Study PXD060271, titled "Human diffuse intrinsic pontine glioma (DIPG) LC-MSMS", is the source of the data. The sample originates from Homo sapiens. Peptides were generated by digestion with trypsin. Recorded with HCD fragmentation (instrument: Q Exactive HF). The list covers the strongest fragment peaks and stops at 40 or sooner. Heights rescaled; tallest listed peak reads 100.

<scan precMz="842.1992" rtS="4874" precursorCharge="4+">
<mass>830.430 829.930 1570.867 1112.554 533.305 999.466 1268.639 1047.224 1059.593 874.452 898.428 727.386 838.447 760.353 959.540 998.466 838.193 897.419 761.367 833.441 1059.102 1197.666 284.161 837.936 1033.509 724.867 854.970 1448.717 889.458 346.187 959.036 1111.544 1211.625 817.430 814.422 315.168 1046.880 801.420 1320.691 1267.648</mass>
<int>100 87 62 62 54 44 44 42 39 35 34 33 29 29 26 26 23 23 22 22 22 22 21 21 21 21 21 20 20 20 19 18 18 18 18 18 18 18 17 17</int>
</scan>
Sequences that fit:
1. LNSVQSSERPLFLVHPIEGSTTVFH(cam)SLASR (0.40)
Matched peaks: b3 315.168, y5 533.305, y13++ 724.867, y6 727.386, y15++ 829.930, y15++ isotope 830.430, parent-NH3++++ 837.936, parent-NH3++++ isotope 838.193, parent-NH3++++ 2nd isotope 838.447, y7 874.452, y16-H2O++ 889.458, b17++ 959.540, y28+++ 1046.880, b11 1211.625, y13 1448.717, b14 1570.867